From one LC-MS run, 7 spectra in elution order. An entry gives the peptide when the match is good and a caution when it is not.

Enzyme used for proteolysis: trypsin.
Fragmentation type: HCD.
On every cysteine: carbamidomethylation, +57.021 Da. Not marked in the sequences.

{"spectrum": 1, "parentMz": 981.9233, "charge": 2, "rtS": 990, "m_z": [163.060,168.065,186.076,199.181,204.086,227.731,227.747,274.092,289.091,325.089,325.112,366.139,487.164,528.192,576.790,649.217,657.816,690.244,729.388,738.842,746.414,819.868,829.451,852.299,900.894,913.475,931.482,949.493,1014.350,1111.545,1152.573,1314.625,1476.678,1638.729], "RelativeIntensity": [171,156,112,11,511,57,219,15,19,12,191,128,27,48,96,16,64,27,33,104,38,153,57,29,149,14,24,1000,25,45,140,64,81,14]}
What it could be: unassigned

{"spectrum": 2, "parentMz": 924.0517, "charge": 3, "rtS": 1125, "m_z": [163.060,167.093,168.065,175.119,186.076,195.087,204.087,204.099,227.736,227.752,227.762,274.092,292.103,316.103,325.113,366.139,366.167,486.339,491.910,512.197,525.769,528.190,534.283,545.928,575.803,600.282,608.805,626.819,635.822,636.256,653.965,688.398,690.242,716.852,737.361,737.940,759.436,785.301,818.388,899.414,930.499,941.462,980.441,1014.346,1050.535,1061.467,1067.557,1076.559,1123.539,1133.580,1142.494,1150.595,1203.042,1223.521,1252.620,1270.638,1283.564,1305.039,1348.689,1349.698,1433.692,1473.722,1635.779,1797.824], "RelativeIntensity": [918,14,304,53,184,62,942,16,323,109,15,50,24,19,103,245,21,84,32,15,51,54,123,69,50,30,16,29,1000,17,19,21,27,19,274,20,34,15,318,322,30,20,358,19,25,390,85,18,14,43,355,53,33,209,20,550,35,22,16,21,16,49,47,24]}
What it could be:
  HGNASDVVLR carrying about 1703 Da of N-glycan of unsettled composition, probability 90%
Explained peaks: y1 +R 175.12, y4 +VVL 486.34, y6 +SD 688.40, y7 +A 759.44, y9 +GN 930.50, b2 +HG 195.09, b3-NH3 292.10, a2 167.09, HexNAc-2H2O oxonium 168.07, HexNAc-H2O oxonium 186.08, HexNAc oxonium 204.09, HexHexNAc oxonium 366.14, Y2+++ 491.91, Hex2HexNAc oxonium 528.19, Y0++ 534.28, Y3+++ 545.93, Y1++ 635.82, Y5+++ 653.97, Y2++ 737.36, Y3++ 818.39, Y4++ 899.41, Y5++ 980.44, Y0 1067.56, Y1 1270.64, Y2 1473.72, Y3 1635.78, Y4 1797.82

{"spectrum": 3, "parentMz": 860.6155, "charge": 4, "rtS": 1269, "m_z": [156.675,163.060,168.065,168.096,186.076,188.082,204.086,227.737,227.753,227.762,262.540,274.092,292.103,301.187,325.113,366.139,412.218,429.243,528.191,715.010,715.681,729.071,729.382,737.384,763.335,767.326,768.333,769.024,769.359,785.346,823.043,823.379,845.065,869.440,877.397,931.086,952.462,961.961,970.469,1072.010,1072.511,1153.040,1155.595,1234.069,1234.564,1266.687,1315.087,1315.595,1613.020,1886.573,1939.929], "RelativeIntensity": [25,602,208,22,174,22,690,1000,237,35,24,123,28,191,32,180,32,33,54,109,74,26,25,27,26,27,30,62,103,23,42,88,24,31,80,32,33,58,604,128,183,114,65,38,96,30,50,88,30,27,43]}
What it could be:
  TANHSAPSLENSVQPGK carrying about 1703 Da of N-glycan of unsettled composition, probability 90%
Explained peaks: y3 +PGK 301.19, y4 +Q 429.24, y7 +NSV 729.38, y11 1155.60, y4-NH3 412.22, HexNAc-2H2O oxonium 168.07, HexNAc-H2O oxonium 186.08, HexNAc oxonium 204.09, HexHexNAc oxonium 366.14, Hex2HexNAc oxonium 528.19, Y2+++ 715.01, Y3+++ 769.02, Y4+++ 823.04, Y1++ 970.47, Y2++ 1072.01, Y3++ 1153.04, Y4++ 1234.07, Y5++ 1315.09, Y1 1939.93, Y3+++ isotope 769.36, Y4+++ isotope 823.38, Y2++ isotope 1072.51, Y4++ isotope 1234.56, Y5++ isotope 1315.60

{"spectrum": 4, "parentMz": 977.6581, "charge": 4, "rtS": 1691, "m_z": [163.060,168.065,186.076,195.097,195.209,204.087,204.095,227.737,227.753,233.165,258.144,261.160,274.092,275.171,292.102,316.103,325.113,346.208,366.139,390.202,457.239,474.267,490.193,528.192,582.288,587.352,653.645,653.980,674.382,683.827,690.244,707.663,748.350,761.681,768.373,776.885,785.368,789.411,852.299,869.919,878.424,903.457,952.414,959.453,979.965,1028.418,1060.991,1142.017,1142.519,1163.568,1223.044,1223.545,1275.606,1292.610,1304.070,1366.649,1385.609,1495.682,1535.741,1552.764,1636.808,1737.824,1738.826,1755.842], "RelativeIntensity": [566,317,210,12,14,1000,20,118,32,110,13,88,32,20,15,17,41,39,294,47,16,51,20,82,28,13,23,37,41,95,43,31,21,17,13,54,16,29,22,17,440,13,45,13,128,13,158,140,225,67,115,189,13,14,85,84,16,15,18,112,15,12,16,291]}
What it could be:
  FLEPYNDSIQAQK carrying about 2353 Da of N-glycan of unsettled composition, taking the precursor as the M+2 isotope peak, probability 90%
Explained peaks: y2 +QK 275.17, y3 +A 346.21, y4 +Q 474.27, y5 +I 587.35, y6 +S 674.38, y7 +D 789.41, y8 +N 903.46, y10 +PY 1163.57, y10++ 582.29, y11 +E 1292.61, b2 +FL 261.16, b3 +E 390.20, y2-NH3 258.14, y4-NH3 457.24, a2 233.17, HexNAc-2H2O oxonium 168.07, HexNAc-H2O oxonium 186.08, HexNAc oxonium 204.09, HexHexNAc oxonium 366.14, Hex2HexNAc oxonium 528.19, Y2+++ 653.65, Y3+++ 707.66, Y4+++ 761.68, Y0++ 776.89, Y1++ 878.42, Y2++ 979.97, Y3++ 1060.99, Y4++ 1142.02, Y5++ 1223.04, Y0 1552.76, Y1 1755.84, PYND internal 490.19, Y2+++ isotope 653.98, Y4++ isotope 1142.52, Y5++ isotope 1223.55

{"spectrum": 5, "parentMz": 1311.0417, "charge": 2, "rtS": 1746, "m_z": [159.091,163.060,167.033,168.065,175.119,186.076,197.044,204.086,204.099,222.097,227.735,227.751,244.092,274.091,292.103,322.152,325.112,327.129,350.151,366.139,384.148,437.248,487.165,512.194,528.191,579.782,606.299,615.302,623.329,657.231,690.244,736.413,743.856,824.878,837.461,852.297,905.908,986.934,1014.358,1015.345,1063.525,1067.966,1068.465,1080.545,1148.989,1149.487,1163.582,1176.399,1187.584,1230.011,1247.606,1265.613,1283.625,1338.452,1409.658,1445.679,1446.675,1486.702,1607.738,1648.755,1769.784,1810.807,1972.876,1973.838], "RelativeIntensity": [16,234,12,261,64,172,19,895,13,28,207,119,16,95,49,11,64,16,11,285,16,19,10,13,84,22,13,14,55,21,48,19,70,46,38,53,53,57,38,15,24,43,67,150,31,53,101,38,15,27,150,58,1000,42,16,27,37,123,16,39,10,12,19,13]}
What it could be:
  NETIWYVR plus an N-glycan near 1541 Da; its composition is open, probability 90%
Explained peaks: y1 +R 175.12, y3 +YV 437.25, y4 +W 623.33, y5 +I 736.41, y6 +T 837.46, b2 +NE 244.09, y4-NH3 606.30, b3-H2O 327.13, HexNAc-2H2O oxonium 168.07, HexNAc-H2O oxonium 186.08, HexNAc oxonium 204.09, HexHexNAc oxonium 366.14, Hex2HexNAc oxonium 528.19, Y2++ 743.86, Y3++ 824.88, Y4++ 905.91, Y5++ 986.93, Y0 1080.55, Y1 1283.63, Y2 1486.70, Y3 1648.76, Y4 1810.81, Y5 1972.88, WY-CO internal 322.15, WY internal 350.15, Imm-W 159.09

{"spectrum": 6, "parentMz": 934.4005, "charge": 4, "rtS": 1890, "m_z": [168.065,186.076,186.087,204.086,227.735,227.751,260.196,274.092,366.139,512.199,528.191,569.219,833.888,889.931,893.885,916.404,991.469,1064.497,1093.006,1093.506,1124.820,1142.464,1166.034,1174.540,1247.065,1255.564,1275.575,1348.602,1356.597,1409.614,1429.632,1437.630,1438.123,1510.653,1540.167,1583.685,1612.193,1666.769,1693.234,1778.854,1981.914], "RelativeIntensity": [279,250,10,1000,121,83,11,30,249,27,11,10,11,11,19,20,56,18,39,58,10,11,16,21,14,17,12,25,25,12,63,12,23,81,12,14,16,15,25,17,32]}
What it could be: no peptide assigned

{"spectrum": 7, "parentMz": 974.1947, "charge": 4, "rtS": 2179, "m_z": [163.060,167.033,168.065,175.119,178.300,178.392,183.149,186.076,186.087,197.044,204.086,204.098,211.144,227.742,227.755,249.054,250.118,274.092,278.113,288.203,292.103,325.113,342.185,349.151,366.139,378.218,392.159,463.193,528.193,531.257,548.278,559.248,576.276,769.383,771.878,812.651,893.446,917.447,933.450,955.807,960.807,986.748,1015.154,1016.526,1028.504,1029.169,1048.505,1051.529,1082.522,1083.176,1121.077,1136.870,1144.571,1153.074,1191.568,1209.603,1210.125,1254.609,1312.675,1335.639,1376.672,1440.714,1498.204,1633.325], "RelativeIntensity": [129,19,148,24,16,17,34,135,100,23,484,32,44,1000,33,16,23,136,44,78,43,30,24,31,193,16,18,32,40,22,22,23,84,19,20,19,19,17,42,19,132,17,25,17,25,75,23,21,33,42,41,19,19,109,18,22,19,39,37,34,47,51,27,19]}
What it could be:
  ANYNLPIMVTDSGKPPM(+15.99)TNITDLR with an N-glycan of about 1216 Da, composition not settled, probability 90%
Explained peaks: y1 +R 175.12, y2 +L 288.20, y19++ 1051.53, b2 +AN 186.09, b3 +Y 349.15, b4 +N 463.19, b5 +L 576.28, b8 +PIM 917.45, b9 +V 1016.53, y14-H2O++ 771.88, b5-NH3 559.25, b7-NH3 769.38, a5 548.28, HexNAc-2H2O oxonium 168.07, HexNAc-H2O oxonium 186.08, HexNAc oxonium 204.09, HexHexNAc oxonium 366.14, Hex2HexNAc oxonium 528.19, Y1+++ 960.81, Y2+++ 1028.50, Y3+++ 1082.52, Y1++ 1440.71, LP-CO internal 183.15, LP internal 211.14, NY-CO internal 250.12, NY internal 278.11, PIM internal 342.19, NYN internal 392.16